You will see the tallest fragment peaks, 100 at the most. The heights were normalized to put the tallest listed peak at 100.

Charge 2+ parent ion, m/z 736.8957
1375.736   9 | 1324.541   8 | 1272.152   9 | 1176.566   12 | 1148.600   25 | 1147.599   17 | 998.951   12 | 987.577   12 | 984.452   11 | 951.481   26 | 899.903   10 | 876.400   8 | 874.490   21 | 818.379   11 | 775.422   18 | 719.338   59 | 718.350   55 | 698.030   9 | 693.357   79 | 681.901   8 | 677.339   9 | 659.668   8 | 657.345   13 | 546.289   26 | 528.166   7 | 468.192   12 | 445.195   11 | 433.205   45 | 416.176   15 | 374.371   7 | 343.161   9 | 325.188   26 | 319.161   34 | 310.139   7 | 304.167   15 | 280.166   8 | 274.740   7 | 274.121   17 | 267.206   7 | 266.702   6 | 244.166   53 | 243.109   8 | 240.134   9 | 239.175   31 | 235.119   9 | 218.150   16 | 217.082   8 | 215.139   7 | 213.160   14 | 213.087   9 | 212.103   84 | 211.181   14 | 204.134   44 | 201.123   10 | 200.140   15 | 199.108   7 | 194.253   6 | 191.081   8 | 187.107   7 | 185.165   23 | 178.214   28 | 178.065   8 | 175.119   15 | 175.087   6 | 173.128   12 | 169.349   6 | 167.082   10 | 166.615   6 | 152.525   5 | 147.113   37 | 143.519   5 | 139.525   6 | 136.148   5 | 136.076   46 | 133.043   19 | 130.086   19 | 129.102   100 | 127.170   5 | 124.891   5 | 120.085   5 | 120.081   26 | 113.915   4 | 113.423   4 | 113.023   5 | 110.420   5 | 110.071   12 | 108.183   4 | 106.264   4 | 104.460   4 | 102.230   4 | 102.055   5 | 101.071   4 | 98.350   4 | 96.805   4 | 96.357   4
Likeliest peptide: KLN[+0.9840]EKAIELNDGK [fairly high]
Molecular formula: C63H109N17O23; Calculated mass: 1471.7882 Da; Explained intensity: 22%; Measured neutral mass: 1471.777 Da
Fragment ions:
mz,ion
129.102,y(1)-H2O
433.205,y(4)
204.134,y(2)
147.113,y(1)
319.161,y(3)
546.289,y(5)
130.086,y(1)-NH3
416.176,y(4)-NH3
187.107,y(2)-NH3
102.055,imm. E

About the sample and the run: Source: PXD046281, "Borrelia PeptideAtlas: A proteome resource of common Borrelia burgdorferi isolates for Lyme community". This one is from Borreliella burgdorferi.